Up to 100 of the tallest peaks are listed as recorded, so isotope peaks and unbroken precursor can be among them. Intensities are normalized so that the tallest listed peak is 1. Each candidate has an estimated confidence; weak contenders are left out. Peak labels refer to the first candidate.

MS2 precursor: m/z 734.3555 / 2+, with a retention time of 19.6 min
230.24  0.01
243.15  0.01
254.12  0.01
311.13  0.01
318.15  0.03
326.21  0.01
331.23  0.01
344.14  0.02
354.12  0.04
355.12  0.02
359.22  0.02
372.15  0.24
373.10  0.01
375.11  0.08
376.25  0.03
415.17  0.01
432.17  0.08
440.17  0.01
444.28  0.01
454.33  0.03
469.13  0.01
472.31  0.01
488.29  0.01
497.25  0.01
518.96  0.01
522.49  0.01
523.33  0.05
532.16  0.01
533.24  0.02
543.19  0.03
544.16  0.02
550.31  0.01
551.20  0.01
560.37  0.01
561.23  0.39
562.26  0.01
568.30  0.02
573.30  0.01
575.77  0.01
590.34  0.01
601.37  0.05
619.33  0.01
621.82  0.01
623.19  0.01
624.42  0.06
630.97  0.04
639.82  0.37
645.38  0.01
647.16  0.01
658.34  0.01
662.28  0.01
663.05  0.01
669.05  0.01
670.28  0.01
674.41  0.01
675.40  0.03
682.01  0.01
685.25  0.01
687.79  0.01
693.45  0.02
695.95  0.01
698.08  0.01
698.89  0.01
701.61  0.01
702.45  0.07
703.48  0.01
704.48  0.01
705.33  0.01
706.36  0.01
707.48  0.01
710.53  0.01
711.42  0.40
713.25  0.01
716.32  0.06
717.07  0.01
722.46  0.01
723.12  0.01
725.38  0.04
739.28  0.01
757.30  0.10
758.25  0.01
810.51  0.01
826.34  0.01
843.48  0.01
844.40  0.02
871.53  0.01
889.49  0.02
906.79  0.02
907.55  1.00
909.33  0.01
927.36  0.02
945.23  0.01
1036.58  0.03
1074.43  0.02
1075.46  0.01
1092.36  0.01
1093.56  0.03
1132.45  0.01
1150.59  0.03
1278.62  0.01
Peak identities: 376.25 (y1), 523.33 (y2), 624.42 (y3), 711.42 (y4), 907.55 (y6), 454.33 (y6++), 1036.58 (y7), 1093.56 (y8), 1150.59 (y9), 639.82 (y10++), 318.15 (b2), 375.11 (b3), 432.17 (b4), 561.23 (b5), 757.30 (b7), 359.22 (y1-NH3), 630.97 (y10-H2O++), 543.19 (b5-H2O), 533.24 (a5), 725.38 (prec-H2O++), 562.26 (b5 iso1), 758.25 (b7 iso1)
Interpretation: (ac)-M(ox)QGGEPVSTM(ox)K(tmt) - very high
PTMs: acetylation on the N-terminus, oxidation on M1, oxidation on M10 and a TMT 6/10/11-plex tag on K11
Error: +1.1 ppm
Matched intensity: 73%
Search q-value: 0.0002
Species: Homo sapiens
Measured neutral mass: 1466.696 Da

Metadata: The sample was prepared from Homo sapiens. Experimental condition: run type: fraction series; strain: Jurkat; material: cells; health: T-cell acute lymphoblastic leukemia cell line; time: 4 hours; tmt channels: vehicle (DMSO) x3, ALV1 1 µM, ALV2 1 µM; fraction: 1. Proteolytic enzyme: trypsin. MS/MS on Orbitrap Fusion Lumos, fragmentation by CID. MS2 resolution: low (0.5 m/z tolerance).